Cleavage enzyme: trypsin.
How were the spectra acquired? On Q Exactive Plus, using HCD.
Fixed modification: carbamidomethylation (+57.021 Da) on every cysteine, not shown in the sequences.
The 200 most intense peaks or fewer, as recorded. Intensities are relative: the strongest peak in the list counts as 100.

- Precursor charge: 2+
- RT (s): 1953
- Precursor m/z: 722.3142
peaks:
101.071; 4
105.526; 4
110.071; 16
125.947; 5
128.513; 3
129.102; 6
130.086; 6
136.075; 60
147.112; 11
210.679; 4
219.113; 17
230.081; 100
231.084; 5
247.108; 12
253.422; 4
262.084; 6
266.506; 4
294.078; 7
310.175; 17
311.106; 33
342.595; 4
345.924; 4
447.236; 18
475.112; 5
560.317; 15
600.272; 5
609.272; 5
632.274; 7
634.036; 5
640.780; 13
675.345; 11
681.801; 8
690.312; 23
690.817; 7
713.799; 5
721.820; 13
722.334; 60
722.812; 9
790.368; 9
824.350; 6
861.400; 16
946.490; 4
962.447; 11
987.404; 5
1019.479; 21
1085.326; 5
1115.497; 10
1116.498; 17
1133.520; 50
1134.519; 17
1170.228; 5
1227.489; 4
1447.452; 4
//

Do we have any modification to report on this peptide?
Yep: oxidation on M2.

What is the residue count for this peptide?
Peptide length = 12 residues.

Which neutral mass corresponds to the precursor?
M = (m/z − 1.00728) × 2 = 1442.614 Da.

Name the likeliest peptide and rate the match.
YM[Oxidation]NGTADDLHYK, probability 0.99

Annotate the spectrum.
Imm-H (110.071), y1-H2O (129.102), y1-NH3 (130.086), Imm-Y (136.075), y1 (147.112), b2-CH4SO (247.108), internal M[Oxidation]N (262.084), y2 (310.175), b2 (311.106), y3 (447.236), y4 (560.317), y11++ (640.780), y5 (675.345), p-CH4SO++ (690.312), p-CH4SO++ iso1 (690.817), p-NH3++ (713.799), y6 (790.368), y7 (861.400), y8 (962.447), y9 (1019.479), y10-H2O (1115.497), y10-NH3 (1116.498), y10 (1133.520), y10 iso1 (1134.519)

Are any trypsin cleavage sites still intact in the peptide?
It has none.